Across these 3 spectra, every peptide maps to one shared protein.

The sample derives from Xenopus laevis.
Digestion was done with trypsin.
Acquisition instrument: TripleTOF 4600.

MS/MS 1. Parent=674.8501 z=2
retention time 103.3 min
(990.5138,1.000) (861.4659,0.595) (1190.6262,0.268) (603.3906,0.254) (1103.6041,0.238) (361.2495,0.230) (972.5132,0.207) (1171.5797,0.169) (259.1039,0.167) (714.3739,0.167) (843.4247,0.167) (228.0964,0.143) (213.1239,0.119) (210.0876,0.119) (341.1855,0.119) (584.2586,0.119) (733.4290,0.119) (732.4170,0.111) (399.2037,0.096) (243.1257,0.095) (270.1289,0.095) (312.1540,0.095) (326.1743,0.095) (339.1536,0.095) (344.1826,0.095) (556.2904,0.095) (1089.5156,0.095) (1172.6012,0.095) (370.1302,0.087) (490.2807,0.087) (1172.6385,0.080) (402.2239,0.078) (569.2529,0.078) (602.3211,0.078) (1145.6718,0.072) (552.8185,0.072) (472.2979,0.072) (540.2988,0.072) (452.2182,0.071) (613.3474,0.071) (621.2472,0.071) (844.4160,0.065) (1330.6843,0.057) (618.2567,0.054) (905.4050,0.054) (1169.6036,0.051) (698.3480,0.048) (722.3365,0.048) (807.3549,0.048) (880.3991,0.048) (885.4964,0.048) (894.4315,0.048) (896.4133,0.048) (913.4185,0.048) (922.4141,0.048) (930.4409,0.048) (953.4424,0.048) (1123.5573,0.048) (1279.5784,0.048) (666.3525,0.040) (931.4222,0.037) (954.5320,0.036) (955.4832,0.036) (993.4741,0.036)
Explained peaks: y8 = 990.51, y7 = 861.47, y10 = 1190.63, y5 = 603.39, y9 = 1103.60, y3 = 361.25, y8-H2O = 972.51, b3-H2O = 228.10, b4-H2O = 341.19, y6 = 732.42, b10 = 1089.52, y10-H2O = 1172.60, y4 = 490.28, y7-NH3 = 844.42, precursor-NH3++ = 666.35
Sequence: ASSLEEEIETLK [0.99]

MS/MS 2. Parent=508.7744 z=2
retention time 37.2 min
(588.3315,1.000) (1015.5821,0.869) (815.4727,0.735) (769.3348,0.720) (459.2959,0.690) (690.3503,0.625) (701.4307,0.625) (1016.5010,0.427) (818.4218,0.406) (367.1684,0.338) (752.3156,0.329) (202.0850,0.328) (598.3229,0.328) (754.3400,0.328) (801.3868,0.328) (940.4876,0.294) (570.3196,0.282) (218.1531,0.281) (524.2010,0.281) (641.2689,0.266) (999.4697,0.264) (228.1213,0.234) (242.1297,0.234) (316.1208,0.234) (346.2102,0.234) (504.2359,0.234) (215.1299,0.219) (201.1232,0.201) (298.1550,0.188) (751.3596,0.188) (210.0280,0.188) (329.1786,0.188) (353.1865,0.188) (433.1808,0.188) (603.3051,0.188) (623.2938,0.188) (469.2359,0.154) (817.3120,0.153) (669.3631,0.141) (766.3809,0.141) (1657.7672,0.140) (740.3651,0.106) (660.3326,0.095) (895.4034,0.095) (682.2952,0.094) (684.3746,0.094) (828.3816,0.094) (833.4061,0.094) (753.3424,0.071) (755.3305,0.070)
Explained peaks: y5 = 588.33, y7 = 815.47, y4 = 459.30, y6 = 701.43, b2 = 202.09, y5-H2O = 570.32, y2 = 218.15, b3 = 316.12, y3 = 346.21, y2-NH3 = 201.12, y3-NH3 = 329.18
Sequence: SNNLELQAK [0.99]

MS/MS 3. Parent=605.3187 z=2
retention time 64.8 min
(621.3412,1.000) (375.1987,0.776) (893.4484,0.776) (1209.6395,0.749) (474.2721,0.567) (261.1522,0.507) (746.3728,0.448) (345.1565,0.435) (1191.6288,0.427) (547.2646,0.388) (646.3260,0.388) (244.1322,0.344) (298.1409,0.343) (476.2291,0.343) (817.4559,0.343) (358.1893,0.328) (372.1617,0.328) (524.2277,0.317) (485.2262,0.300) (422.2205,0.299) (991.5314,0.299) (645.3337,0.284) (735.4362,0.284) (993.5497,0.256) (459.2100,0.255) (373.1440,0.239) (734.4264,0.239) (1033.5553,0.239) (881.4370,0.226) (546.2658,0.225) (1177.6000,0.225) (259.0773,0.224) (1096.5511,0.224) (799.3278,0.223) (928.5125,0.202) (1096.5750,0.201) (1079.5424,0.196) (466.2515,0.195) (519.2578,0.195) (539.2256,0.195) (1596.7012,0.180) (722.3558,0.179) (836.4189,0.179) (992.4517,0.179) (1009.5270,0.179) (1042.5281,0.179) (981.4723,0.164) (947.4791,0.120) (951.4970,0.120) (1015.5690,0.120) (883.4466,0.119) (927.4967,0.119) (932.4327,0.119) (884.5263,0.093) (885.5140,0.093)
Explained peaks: y5 = 621.34, y3 = 375.20, precursor = 1209.64, y4 = 474.27, y2 = 261.15, y2-NH3 = 244.13, b4 = 476.23, y6 = 734.43, y9 = 1096.55, y9-NH3 = 1079.54, y8 = 1009.53
Sequence: LSQM[Oxidation]LFVNNK [0.99]

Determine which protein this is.
Leucine-rich PPR motif-containing protein, mitochondrial (lrpprc.L, A0A974CVR5).

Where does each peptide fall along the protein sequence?
SNNLELQAK (540-548), ASSLEEEIETLK (654-665), LSQMLFVNNK (1171-1180).

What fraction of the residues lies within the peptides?
2% of the protein: 31 of 1391 residues.